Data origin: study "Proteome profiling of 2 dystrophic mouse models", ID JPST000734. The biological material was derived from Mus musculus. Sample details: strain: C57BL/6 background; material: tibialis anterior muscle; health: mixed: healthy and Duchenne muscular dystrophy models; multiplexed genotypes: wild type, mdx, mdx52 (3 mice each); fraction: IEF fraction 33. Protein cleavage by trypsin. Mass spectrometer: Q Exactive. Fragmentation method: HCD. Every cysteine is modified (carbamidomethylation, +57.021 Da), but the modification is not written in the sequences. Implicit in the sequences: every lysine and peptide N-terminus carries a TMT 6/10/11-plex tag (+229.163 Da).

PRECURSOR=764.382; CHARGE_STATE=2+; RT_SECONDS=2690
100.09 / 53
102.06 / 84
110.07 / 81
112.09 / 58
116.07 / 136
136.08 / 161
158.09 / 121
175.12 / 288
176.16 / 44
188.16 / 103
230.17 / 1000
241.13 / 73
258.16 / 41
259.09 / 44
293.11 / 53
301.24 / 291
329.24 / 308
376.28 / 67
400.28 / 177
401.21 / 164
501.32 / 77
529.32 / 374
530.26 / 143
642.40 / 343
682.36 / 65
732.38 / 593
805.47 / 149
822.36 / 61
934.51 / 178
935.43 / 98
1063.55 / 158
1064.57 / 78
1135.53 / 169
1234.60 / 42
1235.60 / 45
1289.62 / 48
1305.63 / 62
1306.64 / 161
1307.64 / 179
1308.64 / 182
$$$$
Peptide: VAELYEEE(+14.02)M(+15.99)R
Confidence: likely, 80%
Other possibilities: VAELYEE(+14.02)EM(+15.99)R (unlikely, 10%)
Source protein: Desmin (Des, P31001); Organism: Mus musculus
Identified fragments for the first candidate: 102.06 [immonium E] | 112.09 [immonium R-NH3] | 136.08 [immonium Y] | 158.09 [y1-NH3] | 175.12 [y1] | 230.17 [intact tag] | 258.16 [y2-CH4SO] | 259.09 [EE internal] | 293.11 [YE internal] | 301.24 [a1] | 329.24 [b1] | 400.28 [b2] | 401.21 [y3-CH4SO] | 501.32 [a3] | 529.32 [b3] | 530.26 [y4-CH4SO] | 642.40 [b4] | 732.38 [p-CH4SO^2+] | 805.47 [b5] | 822.36 [y6-CH4SO] | 934.51 [b6] | 1063.55 [b7] | 1135.53 [y9-CH4SO]